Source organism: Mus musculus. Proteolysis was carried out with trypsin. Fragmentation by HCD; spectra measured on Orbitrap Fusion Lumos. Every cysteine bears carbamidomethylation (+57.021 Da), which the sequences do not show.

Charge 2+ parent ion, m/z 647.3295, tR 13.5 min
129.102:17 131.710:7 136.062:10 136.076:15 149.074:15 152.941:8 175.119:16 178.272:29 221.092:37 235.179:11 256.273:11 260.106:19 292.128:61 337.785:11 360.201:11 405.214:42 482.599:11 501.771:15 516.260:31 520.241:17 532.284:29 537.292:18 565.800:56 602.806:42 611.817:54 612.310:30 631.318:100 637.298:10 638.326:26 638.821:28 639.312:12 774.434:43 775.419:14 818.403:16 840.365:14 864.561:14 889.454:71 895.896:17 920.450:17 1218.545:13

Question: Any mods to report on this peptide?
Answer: Modifications to report: none.

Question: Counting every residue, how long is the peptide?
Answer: The peptide has 12 residues.

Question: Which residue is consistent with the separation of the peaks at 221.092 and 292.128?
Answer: Delta = 71.036; match: alanine (A) (residue mass 71.037).

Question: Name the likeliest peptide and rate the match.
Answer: YGALDKNTAQGR
Certainty: near certain
Other contenders: none close

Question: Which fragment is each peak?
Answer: 136.076 imm Y; 175.119 y1; 221.092 b2; 292.128 b3; 360.201 y3; 405.214 b4; 501.771 y9 2+; 520.241 b5; 532.284 y5; 537.292 y10 2+; 565.800 y11 2+; 631.318 b6-NH3; 638.326 precursor-H2O 2+; 638.821 precursor-NH3 2+; 774.434 y7; 889.454 y8